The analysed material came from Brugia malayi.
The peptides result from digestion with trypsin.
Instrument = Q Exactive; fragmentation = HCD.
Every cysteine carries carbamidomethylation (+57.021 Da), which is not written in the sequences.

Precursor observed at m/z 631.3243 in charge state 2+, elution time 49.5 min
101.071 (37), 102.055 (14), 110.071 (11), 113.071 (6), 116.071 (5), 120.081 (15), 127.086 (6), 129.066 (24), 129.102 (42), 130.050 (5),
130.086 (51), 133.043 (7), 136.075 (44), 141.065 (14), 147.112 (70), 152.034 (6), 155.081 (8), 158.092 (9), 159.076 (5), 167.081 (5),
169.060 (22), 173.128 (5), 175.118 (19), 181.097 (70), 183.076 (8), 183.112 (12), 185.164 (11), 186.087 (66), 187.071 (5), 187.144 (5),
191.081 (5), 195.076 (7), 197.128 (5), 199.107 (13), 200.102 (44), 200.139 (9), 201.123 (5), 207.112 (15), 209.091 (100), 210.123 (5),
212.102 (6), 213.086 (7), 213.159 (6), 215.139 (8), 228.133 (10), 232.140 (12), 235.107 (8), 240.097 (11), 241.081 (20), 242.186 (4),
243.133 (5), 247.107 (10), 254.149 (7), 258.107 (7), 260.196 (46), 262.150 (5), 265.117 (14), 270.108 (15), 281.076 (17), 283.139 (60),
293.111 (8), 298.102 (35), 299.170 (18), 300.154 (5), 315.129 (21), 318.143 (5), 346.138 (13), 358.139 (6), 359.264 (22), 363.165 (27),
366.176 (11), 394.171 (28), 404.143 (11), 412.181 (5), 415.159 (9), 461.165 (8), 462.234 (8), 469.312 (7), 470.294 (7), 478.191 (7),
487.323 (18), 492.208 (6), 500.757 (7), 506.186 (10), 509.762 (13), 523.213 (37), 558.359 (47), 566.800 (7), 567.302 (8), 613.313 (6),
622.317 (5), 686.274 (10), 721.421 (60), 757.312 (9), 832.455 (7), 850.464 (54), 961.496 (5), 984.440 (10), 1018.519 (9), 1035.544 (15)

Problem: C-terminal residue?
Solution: Lysine [K].

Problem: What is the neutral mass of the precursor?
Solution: 1260.634 Da = 2 × (m/z − 1.00728).

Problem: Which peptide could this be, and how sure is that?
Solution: EPGQEYAQVIK (confidence 0.99)

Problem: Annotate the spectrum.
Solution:
  147.112 y(1)
  260.196 y(2)
  359.264 y(3)
  487.323 y(4)
  558.359 y(5)
  721.421 y(6)
  850.464 y(7)
  1035.544 y(9)
  566.800 y(10)²⁺
  412.181 b(4)
  129.102 y(1)-H2O
  130.086 y(1)-NH3
  242.186 y(2)-H2O
  469.312 y(4)-H2O
  470.294 y(4)-NH3
  832.455 y(7)-H2O
  961.496 y(8)-NH3
  1018.519 y(9)-NH3
  509.762 y(9)-NH3²⁺
  209.091 b(2)-H2O
  394.171 b(4)-H2O
  523.213 b(5)-H2O
  686.274 b(6)-H2O
  757.312 b(7)-H2O
  984.440 b(9)-H2O
  102.055 a(1)
  199.107 a(2)
  622.317 precursor-H2O²⁺
  127.086 internal-PG-CO
  155.081 internal-PG
  158.092 internal-GQ-CO
  185.164 internal-VI-CO
  186.087 internal-GQ
  200.102 internal-AQ
  200.139 internal-QV-CO
  207.112 internal-YA-CO
  213.159 internal-VI
  228.133 internal-QV
  235.107 internal-YA
  240.097 internal-QE-H2O
  258.107 internal-QE
  265.117 internal-EY-CO
  283.139 internal-PGQ
  293.111 internal-EY
  299.170 internal-AQV
  315.129 internal-GQE
  363.165 internal-YAQ
  462.234 internal-YAQV
  478.191 internal-GQEY
  492.208 internal-QEYA
  101.071 Q immonium
  136.075 Y immonium
  567.302 y(10)²⁺+i

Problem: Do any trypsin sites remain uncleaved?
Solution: No.